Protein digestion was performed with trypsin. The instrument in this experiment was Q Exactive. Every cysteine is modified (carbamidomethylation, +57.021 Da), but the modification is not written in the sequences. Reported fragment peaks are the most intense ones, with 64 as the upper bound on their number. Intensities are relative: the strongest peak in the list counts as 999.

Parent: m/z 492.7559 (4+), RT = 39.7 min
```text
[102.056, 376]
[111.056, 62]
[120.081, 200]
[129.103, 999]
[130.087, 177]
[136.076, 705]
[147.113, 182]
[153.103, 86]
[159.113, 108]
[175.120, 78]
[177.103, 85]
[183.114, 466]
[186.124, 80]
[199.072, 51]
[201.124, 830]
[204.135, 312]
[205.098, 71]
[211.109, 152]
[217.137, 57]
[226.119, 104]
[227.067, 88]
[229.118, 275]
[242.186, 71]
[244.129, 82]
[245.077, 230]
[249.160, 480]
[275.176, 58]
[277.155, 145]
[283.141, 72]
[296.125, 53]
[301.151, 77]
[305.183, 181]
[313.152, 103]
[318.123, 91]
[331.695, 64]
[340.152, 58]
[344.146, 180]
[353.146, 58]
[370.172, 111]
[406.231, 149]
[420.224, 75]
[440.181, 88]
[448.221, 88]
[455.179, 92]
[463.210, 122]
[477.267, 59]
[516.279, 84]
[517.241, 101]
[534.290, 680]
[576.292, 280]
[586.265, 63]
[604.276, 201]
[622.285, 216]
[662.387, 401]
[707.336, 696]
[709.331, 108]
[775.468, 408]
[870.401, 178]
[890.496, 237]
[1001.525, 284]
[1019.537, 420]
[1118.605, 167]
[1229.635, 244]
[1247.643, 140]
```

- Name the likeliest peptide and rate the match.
  * DKGFSSVEVEDLKGATTGK	near certain

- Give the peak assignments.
  immonium E 102.056, immonium F 120.081, y1-H2O+ 129.103, y1-NH3+ 130.087, y1+ 147.113, int(GF-CO) 177.103, y2-H2O+ 186.124, int(VE-CO) 201.124, y2+ 204.135, int(GF) 205.098, int(VE-H2O) 211.109, b2-H2O+ 226.119, int(ED-H2O) 227.067, int(VE) 229.118, int(LK) 242.186, b2+ 244.129, int(ED) 245.077, b3-H2O+ 283.141, b3+ 301.151, y3+ 305.183, y7++ 331.695, int(VED) 344.146, y4+ 406.231, a4+ 420.224, b4+ 448.221, y5+ 477.267, y6-H2O+ 516.279, b5-H2O+ 517.241, y6+ 534.290, b6-H2O+ 604.276, b6+ 622.285, y7+ 662.387, y8+ 775.468, y9+ 890.496, y10-H2O+ 1001.525, y10+ 1019.537, y11+ 1118.605, y12-H2O+ 1229.635, y12+ 1247.643
Probably mixed in: LYMLQCR/2 at m/z 492.25, with y1+ 175.120, b2+ 277.155, y3+ 463.210, y4+ 576.292, y5+ 707.336, y6+ 870.401